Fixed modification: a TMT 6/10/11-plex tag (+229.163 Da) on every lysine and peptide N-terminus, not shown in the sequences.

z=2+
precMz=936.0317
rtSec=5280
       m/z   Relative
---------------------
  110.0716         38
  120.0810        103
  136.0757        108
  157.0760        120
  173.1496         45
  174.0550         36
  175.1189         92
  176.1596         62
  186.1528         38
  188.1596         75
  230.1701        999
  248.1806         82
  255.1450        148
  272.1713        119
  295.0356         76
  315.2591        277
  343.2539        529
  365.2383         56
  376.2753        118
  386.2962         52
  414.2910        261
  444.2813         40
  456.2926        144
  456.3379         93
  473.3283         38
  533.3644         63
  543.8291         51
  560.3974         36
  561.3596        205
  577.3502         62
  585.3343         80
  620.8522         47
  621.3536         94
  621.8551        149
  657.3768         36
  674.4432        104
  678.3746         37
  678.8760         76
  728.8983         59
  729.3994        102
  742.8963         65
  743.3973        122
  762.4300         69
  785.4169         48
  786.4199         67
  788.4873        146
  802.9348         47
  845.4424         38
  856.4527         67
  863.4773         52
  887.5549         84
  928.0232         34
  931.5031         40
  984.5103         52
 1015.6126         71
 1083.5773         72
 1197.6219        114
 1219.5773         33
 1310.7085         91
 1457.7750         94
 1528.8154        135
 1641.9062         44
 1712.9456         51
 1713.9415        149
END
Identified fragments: 120.08 [F immonium], 175.12 [y1], 230.17 [cleaved tag], 255.15 [y2-NH3], 272.17 [y2], 315.26 [a1], 343.25 [b1], 386.30 [a2], 414.29 [b2], 456.29 [y4], 533.36 [a3], 561.36 [b3], 585.33 [y5], 674.44 [b4], 785.42 [y7], 788.49 [b5], 856.45 [y8], 887.55 [b6], 984.51 [y9], 1015.61 [b7], 1083.58 [y10], 1197.62 [y11], 1310.71 [y12], 1457.78 [y13], 1528.82 [y14]
Possible sequences:
1. LAFLNVQAAEEALPR (near certain, 99%)
PTMs: only the fixed ones | Precursor mass error: -1.4 ppm | Intensity explained: 62% | Cleavages seen: 12 of 14 | From protein: Glycerol-3-phosphate dehydrogenase (GPD2, A0A9L0TKA5) | Position in protein: 558-572 | Protein's organism: Equus caballus | Order taken from the database: A9-E10, A12-L13

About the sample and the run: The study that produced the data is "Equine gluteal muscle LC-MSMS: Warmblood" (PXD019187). Sample from Equus caballus. Recorded for this sample: strain: Warmblood; material: gluteus medius muscle; mixed groups: myofibrillar myopathy and control horses in one TMT10 set; extract: RIPA buffer protein extract, tryptic peptides. Enzymatic digestion was performed using trypsin. Instrument for these spectra: Q Exactive HF.